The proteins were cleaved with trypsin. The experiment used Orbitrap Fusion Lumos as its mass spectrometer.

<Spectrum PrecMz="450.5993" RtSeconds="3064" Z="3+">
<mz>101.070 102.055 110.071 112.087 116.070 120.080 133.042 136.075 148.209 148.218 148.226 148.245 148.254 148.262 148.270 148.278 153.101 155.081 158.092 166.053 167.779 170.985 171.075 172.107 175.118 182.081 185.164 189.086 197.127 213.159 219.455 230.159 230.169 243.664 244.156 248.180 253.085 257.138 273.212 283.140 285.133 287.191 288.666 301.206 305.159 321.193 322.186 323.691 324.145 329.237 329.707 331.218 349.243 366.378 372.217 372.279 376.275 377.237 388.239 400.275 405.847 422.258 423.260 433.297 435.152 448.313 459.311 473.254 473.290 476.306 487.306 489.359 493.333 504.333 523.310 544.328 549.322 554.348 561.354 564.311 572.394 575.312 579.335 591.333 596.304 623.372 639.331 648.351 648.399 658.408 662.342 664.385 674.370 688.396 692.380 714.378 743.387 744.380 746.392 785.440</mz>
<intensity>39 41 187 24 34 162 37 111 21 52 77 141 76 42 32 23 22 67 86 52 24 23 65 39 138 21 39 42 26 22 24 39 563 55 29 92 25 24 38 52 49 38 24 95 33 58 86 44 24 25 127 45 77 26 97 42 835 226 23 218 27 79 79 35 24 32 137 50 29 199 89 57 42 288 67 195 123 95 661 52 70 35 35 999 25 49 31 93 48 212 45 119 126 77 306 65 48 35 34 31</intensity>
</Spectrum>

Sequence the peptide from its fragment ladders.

Charge 3+ and m/z 450.5993 put the neutral mass of the precursor at 1348.776 Da.

Start at 19.018 (water plus a proton) and follow the y series from the C-terminus:
y1 376.275: +357.257 = K(+229.16)
y2 504.333: +128.058 = Q
y3 561.354: +57.021 = G
y4 658.408: +97.054 = P
Delta mass, final y ion to intact peptide (MH+): 691.38 = residues left unassigned

b series, N-terminal residue first, counted from a proton (1.007):
b1 377.237: +376.230 = F with the terminal +229.16
b2 476.306: +99.069 = V
b3 591.333: +115.027 = D
b4 692.380: +101.047 = T

The match is (tmt)-FVDTPGQK(tmt) (calculated mass 1348.776 Da).

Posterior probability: 99%
What each peak is: immonium Q at 101.070, immonium F at 120.080, internal PG at 155.081, tag ion at 230.169, y2-NH3 2+ at 244.156, internal PGQ at 283.140, y4-NH3 2+ at 321.193, y4 2+ at 329.707, a1 at 349.243, y1 at 376.275, b1 at 377.237, a2 at 448.313, b2 at 476.306, y2-NH3 at 487.306, y2 at 504.333, y3-NH3 at 544.328, y3 at 561.354, b3 at 591.333, y4 at 658.408, a4 at 664.385, b4-H2O at 674.370, b4 at 692.380